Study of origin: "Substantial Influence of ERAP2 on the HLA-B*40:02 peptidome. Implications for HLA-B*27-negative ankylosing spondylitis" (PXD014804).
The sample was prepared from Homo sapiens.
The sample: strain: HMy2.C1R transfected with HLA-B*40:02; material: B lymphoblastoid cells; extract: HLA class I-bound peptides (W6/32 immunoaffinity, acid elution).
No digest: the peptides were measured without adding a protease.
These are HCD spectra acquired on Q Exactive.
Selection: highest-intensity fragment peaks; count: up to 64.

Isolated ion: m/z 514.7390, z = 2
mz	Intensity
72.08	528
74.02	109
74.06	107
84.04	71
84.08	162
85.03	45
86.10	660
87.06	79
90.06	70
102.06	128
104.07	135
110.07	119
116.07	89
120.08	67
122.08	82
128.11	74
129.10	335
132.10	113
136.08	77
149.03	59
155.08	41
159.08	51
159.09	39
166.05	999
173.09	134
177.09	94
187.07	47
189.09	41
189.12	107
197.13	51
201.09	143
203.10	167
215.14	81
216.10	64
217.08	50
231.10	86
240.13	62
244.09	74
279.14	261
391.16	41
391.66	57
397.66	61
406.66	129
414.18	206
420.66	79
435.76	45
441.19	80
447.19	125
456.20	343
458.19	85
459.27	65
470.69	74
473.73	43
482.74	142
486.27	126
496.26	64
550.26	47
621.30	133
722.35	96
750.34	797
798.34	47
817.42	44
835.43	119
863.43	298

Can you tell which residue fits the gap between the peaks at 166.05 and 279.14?
The match is leucine or isoleucine (L/I): gap 113.09, residue mass 113.08.

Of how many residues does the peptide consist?
Residue count: 8.

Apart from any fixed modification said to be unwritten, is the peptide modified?
Yep: oxidation on M8.

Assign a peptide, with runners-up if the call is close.
1) REYTAEIM[+15.9949] (98%)

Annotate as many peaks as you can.
166.05 y1 | 279.14 y2 | 550.26 b4 | 621.30 b5 | 750.34 b6 | 863.43 b7 | 215.14 y2-CH4SO | 722.35 a6 | 835.43 a7 | 482.74 precursor-CH4SO^2 | 74.06 imm. T | 84.04 imm. E-H2O | 86.10 imm. L/I | 102.06 imm. E | 136.08 imm. Y

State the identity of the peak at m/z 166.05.
mz=166.05; ion=y1; description=the last residue (M), charge 1+

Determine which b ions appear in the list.
b4, b5, b6 and b7.